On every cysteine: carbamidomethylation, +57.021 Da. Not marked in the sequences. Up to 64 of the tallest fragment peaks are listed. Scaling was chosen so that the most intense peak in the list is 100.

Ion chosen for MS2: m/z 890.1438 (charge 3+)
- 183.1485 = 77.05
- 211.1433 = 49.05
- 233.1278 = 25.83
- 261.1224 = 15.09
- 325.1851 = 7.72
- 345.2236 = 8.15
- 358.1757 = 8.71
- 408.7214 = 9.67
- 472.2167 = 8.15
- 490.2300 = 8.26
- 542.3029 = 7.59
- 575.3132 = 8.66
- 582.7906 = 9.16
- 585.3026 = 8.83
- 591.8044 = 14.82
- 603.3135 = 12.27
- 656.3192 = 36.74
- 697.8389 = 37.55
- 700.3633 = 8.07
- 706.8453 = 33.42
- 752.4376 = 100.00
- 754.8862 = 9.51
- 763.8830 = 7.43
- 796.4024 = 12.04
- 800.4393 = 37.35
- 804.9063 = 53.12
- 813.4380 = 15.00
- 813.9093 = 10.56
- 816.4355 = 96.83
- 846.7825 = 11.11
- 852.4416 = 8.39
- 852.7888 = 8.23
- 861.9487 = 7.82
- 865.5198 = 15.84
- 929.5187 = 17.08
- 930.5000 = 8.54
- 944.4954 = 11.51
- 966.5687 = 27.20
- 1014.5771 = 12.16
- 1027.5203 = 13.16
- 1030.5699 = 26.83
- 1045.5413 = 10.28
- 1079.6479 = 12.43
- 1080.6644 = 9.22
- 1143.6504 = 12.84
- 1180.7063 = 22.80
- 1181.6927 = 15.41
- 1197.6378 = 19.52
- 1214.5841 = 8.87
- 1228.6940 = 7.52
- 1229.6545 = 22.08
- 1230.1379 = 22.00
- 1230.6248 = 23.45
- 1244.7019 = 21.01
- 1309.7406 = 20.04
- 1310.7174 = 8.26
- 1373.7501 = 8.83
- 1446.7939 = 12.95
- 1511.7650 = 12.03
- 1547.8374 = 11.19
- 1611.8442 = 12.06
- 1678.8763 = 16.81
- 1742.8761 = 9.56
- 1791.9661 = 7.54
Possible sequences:
* IPPYGTALLMTHETLTIPINM[Oxidation]IGR (confidence 0.99)
Modifications: oxidation on M21
Theoretical neutral mass: 2667.4128 Da
Precursor error: -1.2 ppm
Matched intensity: 55%
Bonds covered: 12 of 23
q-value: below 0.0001
Protein's organism: Nitrospira moscoviensis
Neutral mass: 2667.410 Da
Ion assignments: 752.4376 is y7-64, 816.4355 is y7, 183.1485 is a2, 211.1433 is b2, 966.5687 is y9-64, 1030.5699 is y9, 1180.7063 is y11-64, 1244.7019 is y11, 1309.7406 is y12-64, 929.5187 is y8, 1678.8763 is y15-64, 865.5198 is y8-64, 1446.7939 is y13-64, 1143.6504 is y10, 1079.6479 is y10-64, 603.3135 is internal PYGTAL, 1611.8442 is y14, 1547.8374 is y14-64, 408.7214 is y7^2, 1742.8761 is y15, 585.3026 is internal PINM[Oxidation]I, 1373.7501 is y12, 358.1757 is internal PPY, 852.4416 is y23^3, 490.2300 is internal PYGTA, 345.2236 is y3, 472.2167 is internal PINM[Oxidation], 700.3633 is b7, 325.1851 is internal PIN, 542.3029 is y5-64, 1791.9661 is y16-64

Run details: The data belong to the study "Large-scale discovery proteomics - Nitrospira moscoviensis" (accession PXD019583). Material from Nitrospira moscoviensis was analysed. The sample: run type: fraction series; strain: M-1; genome: NZ_CP011801.1; material: cells; medium: NOB mineral salts medium with nitrite; setting: membrane bioreactor, steady state; extract: soluble protein fraction, high pH reversed-phase fractionated; fraction: high pH fraction 8. Enzyme: trypsin. The experiment used Q Exactive as its mass spectrometer.